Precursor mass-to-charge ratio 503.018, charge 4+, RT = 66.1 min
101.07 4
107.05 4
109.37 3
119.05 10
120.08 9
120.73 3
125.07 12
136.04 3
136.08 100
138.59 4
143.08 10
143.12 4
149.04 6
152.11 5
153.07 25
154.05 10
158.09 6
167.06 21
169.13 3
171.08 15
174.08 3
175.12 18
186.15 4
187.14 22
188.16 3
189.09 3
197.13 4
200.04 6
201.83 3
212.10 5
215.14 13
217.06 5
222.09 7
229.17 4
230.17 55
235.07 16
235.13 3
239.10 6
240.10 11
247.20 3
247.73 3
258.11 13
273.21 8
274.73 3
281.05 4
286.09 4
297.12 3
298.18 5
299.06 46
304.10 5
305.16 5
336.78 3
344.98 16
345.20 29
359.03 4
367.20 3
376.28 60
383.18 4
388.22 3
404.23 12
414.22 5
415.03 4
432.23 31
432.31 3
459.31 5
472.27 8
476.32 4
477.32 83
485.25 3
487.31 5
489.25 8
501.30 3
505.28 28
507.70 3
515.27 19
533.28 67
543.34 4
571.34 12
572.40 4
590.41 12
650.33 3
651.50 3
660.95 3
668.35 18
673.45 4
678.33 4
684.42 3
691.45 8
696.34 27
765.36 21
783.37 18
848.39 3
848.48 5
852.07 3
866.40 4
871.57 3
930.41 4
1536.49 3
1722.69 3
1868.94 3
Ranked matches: {"[TMT6plex]-DSTYSM[Oxidation]SSTLTLTK[TMT6plex]": 0.99}
Mods: a TMT 6/10/11-plex tag on the N-terminus, oxidation on M6 and a TMT 6/10/11-plex tag on K14
Calculated monoisotopic mass: 2008.0440 Da
Cleavages seen: 10 of 13
Precursor neutral mass: 2008.043 Da
Residues whose order the peaks leave open: S7-L10
Annotated peaks: 136.08: Y immonium, 171.08: int ST-H2O, 187.14: int TL-CO, 189.09: int ST, 197.13: int TL-H2O, 215.14: int TL, 217.06: int SM[Oxidation]-H2O, 230.17: whole tag, 235.07: int SM[Oxidation], 345.20: b1, 376.28: y1, 404.23: a2, 414.22: b2-H2O, 432.23: b2, 459.31: y2-H2O, 477.32: y2, 505.28: a3, 515.27: b3-H2O, 533.28: b3, 572.40: y3-H2O, 590.41: y3, 668.35: a4, 673.45: y4-H2O, 678.33: b4-H2O, 691.45: y4, 696.34: b4, 765.36: b5-H2O, 783.37: b5, 866.40: b6-CH4SO, 930.41: b6

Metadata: organism=Homo sapiens. Experimental condition: strain: HEK293; material: cell lysate; treatment: anti-myc co-immunoprecipitation (PMP22 bait); extract: anti-myc immunoprecipitate; method: TMT 6-plex, MudPIT LC-MS/MS. Digest: trypsin. Precursor fragmentation: HCD.